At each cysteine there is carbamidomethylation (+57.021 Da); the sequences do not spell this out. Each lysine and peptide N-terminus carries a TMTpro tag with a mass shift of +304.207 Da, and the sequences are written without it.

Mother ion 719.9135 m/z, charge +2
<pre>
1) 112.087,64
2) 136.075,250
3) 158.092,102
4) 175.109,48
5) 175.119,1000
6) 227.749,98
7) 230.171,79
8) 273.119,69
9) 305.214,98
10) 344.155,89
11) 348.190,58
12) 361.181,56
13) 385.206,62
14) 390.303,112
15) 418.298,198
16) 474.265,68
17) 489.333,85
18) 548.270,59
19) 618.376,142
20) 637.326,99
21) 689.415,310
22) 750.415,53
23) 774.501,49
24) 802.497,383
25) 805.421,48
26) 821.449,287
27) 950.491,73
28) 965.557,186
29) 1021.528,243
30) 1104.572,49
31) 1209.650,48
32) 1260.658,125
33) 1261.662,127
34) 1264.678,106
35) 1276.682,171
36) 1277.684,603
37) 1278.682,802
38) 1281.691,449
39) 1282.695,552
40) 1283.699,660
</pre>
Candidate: LAEALYIADR - very strong, 99%
PTMs: only the fixed ones
Molecular formula: C59[13C]7H108N14[15N]2O19
Calculated monoisotopic mass: 1437.8152 Da
Precursor error: -1.9 ppm
Share of listed intensity explained: 51%
Bonds covered: 8 of 9
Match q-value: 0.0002
Protein match: SNW domain-containing protein 1 (SNW1, Q13573)
Residues: 287-296
Order not fixed by the main ion series: A8-D9
Peak annotations: y1 (175.12), b5 (802.50), b4 (689.42), y7 (821.45), imm Y (136.08), y9 (1021.53), b1 (418.30), b6 (965.56), b3 (618.38), a1 (390.30), y1-NH3 (158.09), y5 (637.33), whole tag (305.21), y3-NH3 (344.16), b2 (489.33), y8 (950.49), y2-NH3 (273.12), y4 (474.27), imm R-NH3 (112.09), int. AEAL (385.21), int. ALY (348.19), y3 (361.18), y6 (750.42), a5 (774.50)

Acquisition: The sample material stems from Homo sapiens. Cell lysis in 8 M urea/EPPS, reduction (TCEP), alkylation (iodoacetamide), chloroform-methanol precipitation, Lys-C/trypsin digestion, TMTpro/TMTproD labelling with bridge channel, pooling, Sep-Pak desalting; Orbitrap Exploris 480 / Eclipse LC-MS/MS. The sample: material: cells. Proteins were subjected to digestion with trypsin. Fragmentation type: HCD.